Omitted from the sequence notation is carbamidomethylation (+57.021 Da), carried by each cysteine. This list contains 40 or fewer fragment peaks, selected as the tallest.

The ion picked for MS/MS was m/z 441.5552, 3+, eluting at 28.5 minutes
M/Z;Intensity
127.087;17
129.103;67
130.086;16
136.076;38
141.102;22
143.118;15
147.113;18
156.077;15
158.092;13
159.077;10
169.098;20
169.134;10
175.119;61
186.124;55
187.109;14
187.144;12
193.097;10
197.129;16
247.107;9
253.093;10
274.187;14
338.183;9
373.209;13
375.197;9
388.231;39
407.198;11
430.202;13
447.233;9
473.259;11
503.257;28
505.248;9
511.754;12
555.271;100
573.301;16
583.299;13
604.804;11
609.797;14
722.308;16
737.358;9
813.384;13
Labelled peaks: 175.119: y1 +R; 274.187: y2 +V; 388.231: y3 +N; 503.257: y4 +D; 737.358: y6 +SF; 447.233: y7++ +R; 511.754: y8++ +E; 555.271: y9++ +S; 604.804: y10++ +V; 158.092: y1-NH3; 186.124: a2; 169.098: internal VS-H2O; 187.109: internal VS
Likeliest peptide: NVSERSFDNVR
Confidence: high, 99%
Mods: none
Intensity explained: 47%
Bonds covered: 9 of 10
Measured neutral mass: 1321.644 Da

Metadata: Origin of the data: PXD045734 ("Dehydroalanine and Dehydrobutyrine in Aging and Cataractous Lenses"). The sample is from Homo sapiens. The sample: material: lens fiber cells; extract: urea-insoluble fraction; lens region: outer nucleus. Digestion protease: trypsin. Acquisition details: instrument Q Exactive, fragmentation HCD.